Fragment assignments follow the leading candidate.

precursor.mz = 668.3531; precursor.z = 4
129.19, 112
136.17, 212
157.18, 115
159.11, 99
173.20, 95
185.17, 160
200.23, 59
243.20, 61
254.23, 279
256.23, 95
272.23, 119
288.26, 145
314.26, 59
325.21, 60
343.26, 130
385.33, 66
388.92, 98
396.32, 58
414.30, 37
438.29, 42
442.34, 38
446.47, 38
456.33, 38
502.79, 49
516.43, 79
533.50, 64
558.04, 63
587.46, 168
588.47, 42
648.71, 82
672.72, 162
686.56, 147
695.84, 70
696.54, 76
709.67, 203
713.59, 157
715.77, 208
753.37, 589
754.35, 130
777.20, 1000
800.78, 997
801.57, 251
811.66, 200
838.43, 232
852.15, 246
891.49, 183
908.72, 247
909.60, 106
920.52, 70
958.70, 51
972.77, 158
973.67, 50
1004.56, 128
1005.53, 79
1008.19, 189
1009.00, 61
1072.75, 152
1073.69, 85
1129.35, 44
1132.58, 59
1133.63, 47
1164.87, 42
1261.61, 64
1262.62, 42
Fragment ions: 533.50 [y(4)], 388.92 [y(6)++ +NE], 891.49 [y(7) +D], 446.47 [y(7)++], 1004.56 [y(8) +L], 502.79 [y(8)++], 1132.58 [y(9) +Q], 1261.61 [y(10) +E], 695.84 [y(11)++ +E], 852.15 [y(14)++ +AQL], 908.72 [y(15)++ +I], 972.77 [y(16)++ +K], 1008.19 [y(17)++ +A], 672.72 [y(17)+++], 1072.75 [y(18)++ +E], 715.77 [y(18)+++], 1129.35 [y(19)++ +L], 753.37 [y(19)+++], 1164.87 [y(20)++ +A], 777.20 [y(20)+++], 800.78 [y(21)+++ +A], 159.11 [b(2) +AS], 272.23 [b(3) +I], 343.26 [b(4) +A], 157.18 [y(1)-H2O], 516.43 [y(4)-NH3], 254.23 [b(3)-H2O], 325.21 [b(4)-H2O], 396.32 [b(5)-H2O], 838.43 [y(22)+++ or b(9)-NH3], 1005.53 [y(8) iso1], 1133.63 [y(9) iso1], 1262.62 [y(10) iso1]
Top hit: ASIAALEAKIAQLEEQLDNETKER (0.99)
PTMs: none; Formula: C113H192N32O42; Mass error: -1.5 ppm; Precursor neutral mass: 2669.383 Da

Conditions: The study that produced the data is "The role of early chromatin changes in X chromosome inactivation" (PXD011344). Organism of origin: Mus musculus. Sample details: strain: TX1072 female embryonic stem cell line or derived clone; material: embryonic stem cell nuclear extract; extract: anti-FLAG immunoprecipitation, on-bead digest. The protein sample was treated with trypsin for digestion. The mass spectrometer used was Orbitrap Fusion, with HCD as the fragmentation method. Fragments were measured at unit resolution, so match them within 0.5 m/z.